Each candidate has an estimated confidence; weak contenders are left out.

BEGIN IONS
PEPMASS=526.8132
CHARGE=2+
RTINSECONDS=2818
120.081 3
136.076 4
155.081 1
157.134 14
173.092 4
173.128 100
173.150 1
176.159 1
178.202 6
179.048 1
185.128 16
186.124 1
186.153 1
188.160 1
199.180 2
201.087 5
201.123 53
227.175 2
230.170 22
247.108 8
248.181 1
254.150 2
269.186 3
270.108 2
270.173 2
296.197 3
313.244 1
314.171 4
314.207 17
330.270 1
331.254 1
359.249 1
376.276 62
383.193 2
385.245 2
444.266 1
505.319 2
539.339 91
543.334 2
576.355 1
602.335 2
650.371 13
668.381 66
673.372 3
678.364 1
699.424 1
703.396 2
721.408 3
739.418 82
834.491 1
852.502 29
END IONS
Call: SILAEYK(tmt)
Confidence: very strong, 98%
Other contenders: none
Modified residues: a TMT 6/10/11-plex tag on K7
Bond coverage: 5 of 6
Stretches of unproven order: S1-I2
Explained peaks: 136.076 -> immonium Y, 157.134 -> internal LA-CO, 173.092 -> internal AE-CO, 173.128 -> a2, 185.128 -> internal LA, 199.180 -> internal IL-CO, 201.087 -> internal AE, 201.123 -> b2, 227.175 -> internal IL, 230.170 -> whole tag, 296.197 -> b3-H2O, 314.171 -> internal LAE, 314.207 -> b3, 359.249 -> y1-NH3, 376.276 -> y1, 385.245 -> b4, 539.339 -> y2, 650.371 -> y3-H2O, 668.381 -> y3, 721.408 -> y4-H2O, 739.418 -> y4, 834.491 -> y5-H2O, 852.502 -> y5

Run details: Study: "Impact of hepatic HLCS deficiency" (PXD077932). The sample under study is from Mus musculus. Digest: trypsin. Spectra were acquired by HCD fragmentation; the instrument was Orbitrap Fusion Lumos.